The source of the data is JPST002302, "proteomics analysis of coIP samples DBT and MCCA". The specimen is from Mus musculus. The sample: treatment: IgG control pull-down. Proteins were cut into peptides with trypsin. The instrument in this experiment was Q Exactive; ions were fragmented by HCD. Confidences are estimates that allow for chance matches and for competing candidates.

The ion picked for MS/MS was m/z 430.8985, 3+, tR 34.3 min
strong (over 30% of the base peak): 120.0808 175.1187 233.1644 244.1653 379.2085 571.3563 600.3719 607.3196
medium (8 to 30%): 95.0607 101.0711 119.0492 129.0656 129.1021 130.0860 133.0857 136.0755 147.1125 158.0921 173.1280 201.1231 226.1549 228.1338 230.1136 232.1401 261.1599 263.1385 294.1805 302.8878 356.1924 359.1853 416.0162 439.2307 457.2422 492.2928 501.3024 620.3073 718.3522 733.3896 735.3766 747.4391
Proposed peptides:
- VQQTVQDLFGR [99%]
Formula: C56H91N17O18
Theoretical neutral mass: 1289.6728 Da
Precursor mass error: +0.7 ppm
Bond coverage: 9 of 10
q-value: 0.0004
Protein match: Stress-70 protein, mitochondrial (Hspa9, P38647)
Residues: 395-405
Neutral mass: 1289.674 Da
Labelled peaks:
y(1): 175.1187
y(2): 232.1401
y(3): 379.2085
y(4): 492.2928
y(5): 607.3196
y(6): 735.3766
b(2): 228.1338
b(3): 356.1924
b(4): 457.2422
y(1)-NH3: 158.0921
y(6)-NH3: 718.3522
y(6)-H2O^2: 359.1853
b(4)-H2O: 439.2307
int. TV-CO: 173.1280
int. TV: 201.1231
int. QT: 230.1136
int. LF-CO: 233.1644
int. LF: 261.1599
Q immonium: 101.0711
F immonium: 120.0808